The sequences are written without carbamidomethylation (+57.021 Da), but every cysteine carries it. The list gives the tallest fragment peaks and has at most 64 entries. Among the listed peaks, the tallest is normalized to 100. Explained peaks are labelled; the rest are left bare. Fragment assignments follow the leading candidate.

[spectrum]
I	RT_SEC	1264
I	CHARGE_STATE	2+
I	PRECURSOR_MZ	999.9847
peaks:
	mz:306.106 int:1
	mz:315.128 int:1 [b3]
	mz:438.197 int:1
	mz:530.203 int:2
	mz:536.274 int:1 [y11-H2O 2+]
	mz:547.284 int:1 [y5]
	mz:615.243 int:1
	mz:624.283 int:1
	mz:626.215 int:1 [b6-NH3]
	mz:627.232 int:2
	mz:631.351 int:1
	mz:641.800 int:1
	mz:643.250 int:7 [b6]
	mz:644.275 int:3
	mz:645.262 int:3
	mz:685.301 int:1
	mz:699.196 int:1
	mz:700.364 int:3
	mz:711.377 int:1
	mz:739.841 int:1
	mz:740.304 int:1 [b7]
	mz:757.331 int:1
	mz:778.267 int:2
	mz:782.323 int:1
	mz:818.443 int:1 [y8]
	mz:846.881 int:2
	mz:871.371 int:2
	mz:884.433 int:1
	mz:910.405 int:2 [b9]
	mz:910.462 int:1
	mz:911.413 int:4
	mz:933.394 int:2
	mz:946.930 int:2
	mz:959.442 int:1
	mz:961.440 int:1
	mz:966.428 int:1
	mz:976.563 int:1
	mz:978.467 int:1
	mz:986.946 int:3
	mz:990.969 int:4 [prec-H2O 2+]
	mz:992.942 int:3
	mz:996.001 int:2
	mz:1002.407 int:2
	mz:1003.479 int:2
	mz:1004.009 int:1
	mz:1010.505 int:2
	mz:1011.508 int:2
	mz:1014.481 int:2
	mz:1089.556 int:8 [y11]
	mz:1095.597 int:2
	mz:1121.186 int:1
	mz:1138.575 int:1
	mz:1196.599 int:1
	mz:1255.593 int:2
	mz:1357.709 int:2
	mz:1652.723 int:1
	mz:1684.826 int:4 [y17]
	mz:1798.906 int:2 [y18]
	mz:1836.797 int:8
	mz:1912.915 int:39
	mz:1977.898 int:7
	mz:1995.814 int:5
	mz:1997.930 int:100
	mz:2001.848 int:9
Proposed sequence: AENPACPAVPSSAVTVSGER (fairly high)
Modified residues: only the fixed ones; Theoretical neutral mass: 1997.9477 Da; Precursor error: +3.6 ppm; Intensity explained: 13%; Backbone bonds with an ion: 7 of 19; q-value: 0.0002; Source protein: Multiple PDZ domain protein (Mpdz, Q8VBX6); Protein positions: 1550-1569; Protein's organism: Mus musculus; Measured neutral mass: 1997.955 Da

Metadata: The analysed material came from Mus musculus. The enzyme used for digestion was trypsin. Instrument: Q Exactive HF; fragmentation: CID.